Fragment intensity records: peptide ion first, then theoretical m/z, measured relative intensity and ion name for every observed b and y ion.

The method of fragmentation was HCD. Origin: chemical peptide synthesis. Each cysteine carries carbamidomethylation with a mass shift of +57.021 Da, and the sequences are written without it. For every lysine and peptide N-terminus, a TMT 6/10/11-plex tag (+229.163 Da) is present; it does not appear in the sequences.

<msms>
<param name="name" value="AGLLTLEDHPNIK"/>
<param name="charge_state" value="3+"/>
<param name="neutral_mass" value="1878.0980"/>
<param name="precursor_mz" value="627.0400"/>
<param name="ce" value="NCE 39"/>
<x>301.207 302.205 350.731 358.229 376.276 419.261 471.313 476.774 489.360 584.397 590.332 597.838 603.403 648.361 685.445 695.880 700.456 704.904 752.422 789.956 798.529 837.514 927.571 952.541 1042.598 1081.584 1179.657</x>
<intensity>8 1 17 5 35 6 22 2 22 26 10 2 29 1 30 4 100 2 1 1 11 4 14 1 55 2 4</intensity>
<assignment>"b1" "y3²⁺" "y4²⁺" "b2" "y1" "y5²⁺" "b3" "y6²⁺" "y2" "b4" "b9²⁺" "y8²⁺" "y3" "y9²⁺" "b5" "b11²⁺" "y4" "y10²⁺" "b12²⁺" "y12²⁺" "b6" "y5" "b7" "y6" "b8" "y7" "b9"</assignment>
</msms>

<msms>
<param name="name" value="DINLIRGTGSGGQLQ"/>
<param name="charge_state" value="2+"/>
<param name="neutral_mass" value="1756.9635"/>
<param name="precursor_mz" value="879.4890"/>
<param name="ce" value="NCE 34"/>
<x>147.076 260.160 345.197 388.219 458.281 502.262 506.311 556.835 572.324 585.346 628.862 646.315 685.408 685.883 749.912 798.492 804.385 806.454 954.593 960.486 1073.570 1112.662 1169.684 1186.654 1256.716 1300.697 1313.737 1370.759 1413.781 1498.818 1611.902</x>
<intensity>29 23 56 1 16 1 1 3 18 2 4 2 21 11 100 18 3 45 5 7 5 1 1 4 1 9 2 4 14 5 2</intensity>
<assignment>"y1" "y2" "b1" "y3" "b2" "y5" "b7²⁺" "b8²⁺" "b3" "b9²⁺" "b10²⁺" "y7" "b4" "b12²⁺" "b13²⁺" "b5" "y9" "b14²⁺" "b6" "y10" "y11" "b8" "b9" "y12" "b10" "y13" "b11" "b12" "y14" "b13" "b14"</assignment>
</msms>

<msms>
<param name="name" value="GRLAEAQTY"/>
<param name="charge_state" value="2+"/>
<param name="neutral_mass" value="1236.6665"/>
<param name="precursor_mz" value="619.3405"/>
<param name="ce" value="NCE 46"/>
<x>182.081 283.129 287.192 314.211 378.732 414.250 443.293 478.280 556.377 627.414 756.457 827.494 955.552</x>
<intensity>85 22 12 17 100 18 25 17 8 17 63 25 5</intensity>
<assignment>"y1" "y2" "b1" "b4²⁺" "b5²⁺" "b6²⁺" "b2" "b7²⁺" "b3" "b4" "b5" "b6" "b7"</assignment>
</msms>

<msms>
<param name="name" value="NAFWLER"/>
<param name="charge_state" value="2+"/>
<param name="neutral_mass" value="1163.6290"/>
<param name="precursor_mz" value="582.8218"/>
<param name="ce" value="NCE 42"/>
<x>175.119 304.162 344.213 415.250 417.246 562.319 603.325 748.398 750.393 821.430 861.482</x>
<intensity>100 8 32 56 7 71 6 21 6 5 4</intensity>
<assignment>"y1" "y2" "b1" "b2" "y3" "b3" "y4" "b4" "y5" "y6" "b5"</assignment>
</msms>

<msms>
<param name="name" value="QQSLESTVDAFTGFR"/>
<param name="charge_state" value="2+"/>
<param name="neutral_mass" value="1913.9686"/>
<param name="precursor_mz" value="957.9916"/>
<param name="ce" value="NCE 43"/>
<x>175.119 322.187 358.229 379.209 480.257 486.287 573.319 627.325 686.403 698.362 813.389 815.446 902.478 912.457 1003.526 1013.505 1100.537 1102.594 1217.621 1229.580 1288.658 1342.664</x>
<intensity>62 8 89 17 13 43 42 7 20 100 6 22 11 4 6 3 9 1 9 3 1 1</intensity>
<assignment>"y1" "y2" "b1" "y3" "y4" "b2" "b3" "y5" "b4" "y6" "y7" "b5" "b6" "y8" "b7" "y9" "y10" "b8" "b9" "y11" "b10" "y12"</assignment>
</msms>

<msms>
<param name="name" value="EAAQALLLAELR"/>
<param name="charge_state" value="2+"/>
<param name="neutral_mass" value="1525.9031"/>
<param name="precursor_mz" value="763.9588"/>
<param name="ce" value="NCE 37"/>
<x>175.119 288.203 359.213 417.246 430.250 488.283 501.287 601.367 629.346 700.383 714.451 813.467 827.535 898.572 926.551 1026.631 1039.635 1097.668 1110.672 1168.705 1239.715 1352.799</x>
<intensity>57 100 61 5 36 10 28 14 30 47 10 43 9 14 30 10 12 14 7 24 10 4</intensity>
<assignment>"y1" "y2" "b1" "y3" "b2" "y4" "b3" "y5" "b4" "b5" "y6" "b6" "y7" "y8" "b7" "y9" "b8" "y10" "b9" "y11" "b10" "b11"</assignment>
</msms>

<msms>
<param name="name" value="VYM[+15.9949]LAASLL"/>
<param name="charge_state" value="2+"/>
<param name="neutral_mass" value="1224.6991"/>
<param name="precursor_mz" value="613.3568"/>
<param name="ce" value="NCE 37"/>
<x>132.102 245.186 329.239 492.302 639.337 752.421 823.459 894.496 981.528</x>
<intensity>4 16 11 32 100 78 32 19 16</intensity>
<assignment>"y1" "y2" "b1" "b2" "b3" "b4" "b5" "b6" "b7"</assignment>
</msms>

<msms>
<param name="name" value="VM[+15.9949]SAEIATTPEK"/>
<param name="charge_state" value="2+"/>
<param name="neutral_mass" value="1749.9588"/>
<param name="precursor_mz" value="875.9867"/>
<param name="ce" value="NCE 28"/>
<x>329.239 376.276 476.274 563.306 602.371 634.343 703.419 763.386 804.466 875.504 947.507 988.588 1048.555 1117.630 1149.602 1188.667 1275.699 1375.698 1422.735</x>
<intensity>14 16 5 3 39 5 10 9 9 100 6 7 3 3 5 2 2 1 2</intensity>
<assignment>"b1" "y1" "b2" "b3" "y3" "b4" "y4" "b5" "y5" "y6" "b7" "y7" "b8" "y8" "b9" "y9" "y10" "b11" "y11"</assignment>
</msms>

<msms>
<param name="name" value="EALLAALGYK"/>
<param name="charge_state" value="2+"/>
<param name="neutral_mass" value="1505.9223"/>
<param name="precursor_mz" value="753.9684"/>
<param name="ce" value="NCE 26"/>
<x>359.213 376.276 430.250 539.339 543.334 596.361 656.418 709.445 727.455 780.482 798.492 851.519 911.576 964.603 968.598 1077.687 1131.661 1148.724</x>
<intensity>37 37 31 26 67 100 77 62 75 70 68 78 76 52 24 26 18 28</intensity>
<assignment>"b1" "y1" "b2" "y2" "b3" "y3" "b4" "y4" "b5" "y5" "b6" "y6" "b7" "y7" "b8" "y8" "b9" "y9"</assignment>
</msms>

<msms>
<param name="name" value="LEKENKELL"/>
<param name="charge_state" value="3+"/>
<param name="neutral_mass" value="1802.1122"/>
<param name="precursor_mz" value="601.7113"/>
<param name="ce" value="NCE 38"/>
<x>132.102 245.186 343.254 415.281 472.297 479.802 536.824 666.419 715.453 730.940 779.974 845.529 958.597 974.572 1072.640</x>
<intensity>9 9 100 32 82 86 59 68 5 82 5 41 5 18 9</intensity>
<assignment>"y1" "y2" "b1" "b3²⁺" "b2" "b4²⁺" "b5²⁺" "y7²⁺" "b6²⁺" "y8²⁺" "b7²⁺" "y5" "b4" "y6" "b5"</assignment>
</msms>

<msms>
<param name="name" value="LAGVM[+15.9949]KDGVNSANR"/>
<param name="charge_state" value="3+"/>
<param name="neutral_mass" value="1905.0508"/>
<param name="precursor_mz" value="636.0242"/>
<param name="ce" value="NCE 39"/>
<x>175.119 289.162 343.254 360.199 414.291 447.231 471.313 537.841 561.274 570.381 623.865 660.342 673.399 717.364 718.380 730.421 746.891 773.937 782.409 809.455 832.391 866.477 1189.649</x>
<intensity>59 5 62 7 32 9 28 6 11 25 13 4 10 100 29 7 5 3 7 4 10 7 2</intensity>
<assignment>"y1" "y2" "b1" "y3" "b2" "y4" "b3" "b6²⁺" "y5" "b4" "b8²⁺" "y6" "b9²⁺" "y7" "y11²⁺" "b10²⁺" "y12²⁺" "b11²⁺" "y13²⁺" "b12²⁺" "y8" "b13²⁺" "y9"</assignment>
</msms>

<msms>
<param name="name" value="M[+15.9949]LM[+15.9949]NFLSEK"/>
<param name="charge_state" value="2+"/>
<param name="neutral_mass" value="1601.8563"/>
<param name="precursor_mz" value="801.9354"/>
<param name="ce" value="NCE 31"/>
<x>376.276 377.206 490.290 505.318 592.350 637.325 705.434 852.503 898.436 966.546 1011.521 1113.581 1226.665 1227.595</x>
<intensity>100 49 16 36 97 17 70 50 24 82 27 43 44 24</intensity>
<assignment>"y1" "b1" "b2" "y2" "y3" "b3" "y4" "y5" "b5" "y6" "b6" "y7" "y8" "b8"</assignment>
</msms>